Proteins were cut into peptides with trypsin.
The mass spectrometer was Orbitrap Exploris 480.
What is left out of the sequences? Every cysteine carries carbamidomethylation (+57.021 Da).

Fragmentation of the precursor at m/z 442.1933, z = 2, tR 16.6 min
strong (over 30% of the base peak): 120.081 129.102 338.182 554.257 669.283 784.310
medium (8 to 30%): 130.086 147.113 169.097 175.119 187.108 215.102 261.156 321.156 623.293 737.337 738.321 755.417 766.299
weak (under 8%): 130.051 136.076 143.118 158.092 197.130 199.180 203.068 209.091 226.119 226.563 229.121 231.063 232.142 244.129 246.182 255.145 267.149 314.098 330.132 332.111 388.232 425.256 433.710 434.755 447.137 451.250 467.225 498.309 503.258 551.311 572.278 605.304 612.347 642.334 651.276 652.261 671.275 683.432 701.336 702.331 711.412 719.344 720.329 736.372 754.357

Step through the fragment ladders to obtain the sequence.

The 2+ precursor ion, m/z 442.1933, has neutral mass 882.372 Da.

y-ion ladder, read starting at the C-terminus, from H2O plus a proton (19.018):
y1 175.119: +156.101 = R
y2 338.182: +163.063 = Y
y3 467.225: +129.043 = E
y4 554.257: +87.032 = S
y5 669.283: +115.026 = D
y6 784.310: +115.027 = D
Subtracting the last y ion from MH+: 99.07 = V

b series | from N-terminus | start H+ (1.007):
b2 215.102: +214.095 = possibly D + V
b3 330.132: +115.030 = D

The peptide matched here is VDDSEYR; its mass is calculated as 882.372 Da.

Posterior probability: 0.99
Marked peaks: 175.12 y1, 338.18 y2, 467.23 y3, 554.26 y4, 669.28 y5, 784.31 y6, 215.10 b2, 330.13 b3, 158.09 y1-NH3, 321.16 y2-NH3, 651.28 y5-H2O, 652.26 y5-NH3, 766.30 y6-H2O, 187.11 a2, 203.07 DS internal, 314.10 DSE-H2O internal, 332.11 DSE internal, 447.14 DDSE internal, 136.08 imm Y